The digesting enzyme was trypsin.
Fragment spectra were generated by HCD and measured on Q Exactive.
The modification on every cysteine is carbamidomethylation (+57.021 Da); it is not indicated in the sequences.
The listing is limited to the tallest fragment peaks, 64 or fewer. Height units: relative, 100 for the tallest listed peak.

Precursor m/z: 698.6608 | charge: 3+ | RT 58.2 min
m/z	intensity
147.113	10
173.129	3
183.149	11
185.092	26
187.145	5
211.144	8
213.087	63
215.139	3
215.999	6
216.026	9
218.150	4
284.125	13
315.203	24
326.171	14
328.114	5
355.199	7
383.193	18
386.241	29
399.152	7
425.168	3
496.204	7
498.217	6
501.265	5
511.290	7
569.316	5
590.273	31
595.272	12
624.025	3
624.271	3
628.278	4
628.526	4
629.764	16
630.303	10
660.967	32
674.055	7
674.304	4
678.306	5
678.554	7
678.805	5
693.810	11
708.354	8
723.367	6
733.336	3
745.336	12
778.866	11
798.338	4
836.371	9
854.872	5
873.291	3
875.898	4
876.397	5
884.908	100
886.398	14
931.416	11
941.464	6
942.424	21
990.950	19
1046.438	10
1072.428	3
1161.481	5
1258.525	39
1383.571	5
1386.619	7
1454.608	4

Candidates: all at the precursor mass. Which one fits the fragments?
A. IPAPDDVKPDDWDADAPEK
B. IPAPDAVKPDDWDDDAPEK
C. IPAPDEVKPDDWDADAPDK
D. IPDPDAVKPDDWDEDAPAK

IPDPDAVKPDDWDEDAPAK, listed as D. Number of matched b and y ions: 14 for A, 5 for B, 4 for C and 23 for D.

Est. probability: 0.99
Matched peaks: y1 147.113, a2 183.149, int PD-CO 185.092, b2 211.144, int PD 213.087, y2 218.150, int PDA 284.125, y3 315.203, b3 326.171, int DPD 328.114, int PDAV 383.193, y4 386.241, int DPDA 399.152, int PDPD 425.168, int PDPDA 496.204, y5 501.265, int PDAVK 511.290, y16+++ 590.273, int PDPDAV 595.272, y11++ 629.764, y6 630.303, y18+++ 660.967, y12++ 693.810, b7 708.354, y7 745.336, y14++ 778.866, y15++ 836.371, b15++ 854.872, y16-H2O++ 875.898, y16-NH3++ 876.397, y16++ 884.908, y8 931.416, y17++ 942.424, y18++ 990.950, y9 1046.438, y10 1161.481, y11 1258.525, y12 1386.619